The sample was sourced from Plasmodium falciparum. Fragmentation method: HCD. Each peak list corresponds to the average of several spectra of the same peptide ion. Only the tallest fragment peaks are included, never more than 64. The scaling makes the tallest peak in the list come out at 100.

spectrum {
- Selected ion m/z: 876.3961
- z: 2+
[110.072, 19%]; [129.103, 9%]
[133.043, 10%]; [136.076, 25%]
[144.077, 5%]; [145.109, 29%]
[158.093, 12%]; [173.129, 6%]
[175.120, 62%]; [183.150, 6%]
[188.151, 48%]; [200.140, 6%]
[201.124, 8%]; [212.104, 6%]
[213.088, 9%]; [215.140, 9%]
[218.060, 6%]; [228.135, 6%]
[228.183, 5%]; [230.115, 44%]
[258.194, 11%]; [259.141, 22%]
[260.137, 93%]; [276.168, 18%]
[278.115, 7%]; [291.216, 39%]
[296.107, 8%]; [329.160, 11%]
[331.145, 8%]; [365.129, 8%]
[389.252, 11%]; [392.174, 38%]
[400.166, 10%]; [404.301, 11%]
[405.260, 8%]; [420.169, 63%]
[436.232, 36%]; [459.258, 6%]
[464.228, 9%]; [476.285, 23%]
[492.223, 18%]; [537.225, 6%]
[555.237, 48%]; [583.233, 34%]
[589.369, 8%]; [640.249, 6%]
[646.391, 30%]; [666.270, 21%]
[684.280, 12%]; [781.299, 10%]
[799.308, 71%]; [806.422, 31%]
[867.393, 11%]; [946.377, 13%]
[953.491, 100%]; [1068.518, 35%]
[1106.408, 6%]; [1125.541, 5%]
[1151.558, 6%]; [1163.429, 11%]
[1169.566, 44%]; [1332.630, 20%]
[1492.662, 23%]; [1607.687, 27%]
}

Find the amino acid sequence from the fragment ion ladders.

The precursor ion at m/z 876.3961 carries charge 2+, so its neutral mass is 1750.778 Da.

y ions read from the C-terminal end; the starting point is water plus a proton (19.018):
y1 175.120: +156.102 = R
y2 276.168: +101.048 = T
y3 389.252: +113.084 = L/I
y4 476.285: +87.033 = S
y5 589.369: +113.084 = L/I
y6 646.391: +57.022 = G
y? 806.422: +160.031 = possibly C + G
y? 953.491: +147.069 = F
y? 1068.518: +115.027 = D
y? 1169.566: +101.048 = T
y? 1332.630: +163.064 = Y
y? 1492.662: +160.032 = possibly C + G
Interval from the last y ion to the full peptide (MH+): 259.12 = D with the terminal +144.10

Starting from a proton (1.007), the b series reads from the N-terminus:
b1 260.137: +259.130 = D with the terminal +144.10
b? 420.169: +160.032 = possibly C + G
b? 583.233: +163.064 = Y
b? 684.280: +101.047 = T
b? 799.308: +115.028 = D
b? 946.377: +147.069 = F
b? 1106.408: +160.031 = possibly C + G
b? 1163.429: +57.021 = G

That gives (+144.10)-D{160.032}YTDF{160.031}GLSLTR; these steps do not settle the rest. Any L could be I.

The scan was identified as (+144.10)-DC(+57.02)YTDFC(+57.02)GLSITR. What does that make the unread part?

- C(+57.02): calculated 160.031, observed 160.032
- C(+57.02): calculated 160.031, observed 160.031
The whole peptide comes to 1750.778 Da, against 1750.778 measured.

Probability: 99%
Interpreted peaks:
133.043 → imm C(cam)
136.076 → imm Y
145.109 → intact tag
158.093 → y1-NH3
173.129 → internal-LS-CO
175.120 → y1
201.124 → internal-LS
215.140 → internal-IT
218.060 → internal-C(+57.02)G
259.141 → y2-NH3
260.137 → b1
276.168 → y2
331.145 → internal-C(+57.02)GL
365.129 → internal-FC(+57.02)G
389.252 → y3
392.174 → a2
420.169 → b2
459.258 → y4-NH3
476.285 → y4
555.237 → a3
583.233 → b3
589.369 → y5
646.391 → y6
666.270 → b4-H2O
684.280 → b4
781.299 → b5-H2O
799.308 → b5
806.422 → y7
867.393 → precursor-H2O 2+
946.377 → b6
953.491 → y8
1068.518 → y9
1106.408 → b7
1151.558 → y10-H2O
1163.429 → b8
1169.566 → y10
1332.630 → y11
1492.662 → y12